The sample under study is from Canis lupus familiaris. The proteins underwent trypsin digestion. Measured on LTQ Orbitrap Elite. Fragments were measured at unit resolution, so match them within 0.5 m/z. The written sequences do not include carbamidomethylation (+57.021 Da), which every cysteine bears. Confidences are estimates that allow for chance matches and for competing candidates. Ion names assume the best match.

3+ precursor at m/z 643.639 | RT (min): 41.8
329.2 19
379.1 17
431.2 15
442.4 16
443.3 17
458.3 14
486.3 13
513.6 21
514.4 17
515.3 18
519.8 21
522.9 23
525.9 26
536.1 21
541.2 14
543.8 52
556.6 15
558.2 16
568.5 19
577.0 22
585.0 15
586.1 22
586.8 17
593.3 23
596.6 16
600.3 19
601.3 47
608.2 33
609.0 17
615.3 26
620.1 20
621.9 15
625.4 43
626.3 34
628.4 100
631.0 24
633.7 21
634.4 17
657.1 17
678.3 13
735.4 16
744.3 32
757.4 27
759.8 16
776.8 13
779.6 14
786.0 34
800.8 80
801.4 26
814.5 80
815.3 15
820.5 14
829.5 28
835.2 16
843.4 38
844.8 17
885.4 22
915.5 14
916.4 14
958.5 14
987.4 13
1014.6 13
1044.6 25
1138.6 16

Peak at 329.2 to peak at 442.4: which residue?
Difference 113.2, in line with leucine or isoleucine (L/I) (residue mass 113.1).

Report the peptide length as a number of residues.
The peptide is 20 residues long.

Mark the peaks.
329.2 = y3 +GPR, 442.4 = y4 +L, 628.4 = y6 +GE, 757.4 = y7 +E, 814.5 = y8 +G, 885.4 = y9 +A, 443.3 = y9++, 601.3 = b7, 915.5 = b10 +GQE, 458.3 = b10++, 522.9 = b11++ +E, 558.2 = b12++ +A, 586.8 = b13++ +G, 744.3 = b16++ +EGE, 800.8 = b17++ +L, 829.5 = b18++ +G, 820.5 = b18-H2O++, 815.3 = y8 isotope

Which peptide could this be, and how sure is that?
KASAGEGGQEEAGEGELGPR (prob. 99%)

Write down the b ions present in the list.
b7, b10, b11, b12, b13, b16, b17 and b18.

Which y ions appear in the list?
y3, y4, y6, y7, y8 and y9.

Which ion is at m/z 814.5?
m/z 814.5 is assigned as y8, that is, the last 8 residues (GEGELGPR), charge 1+.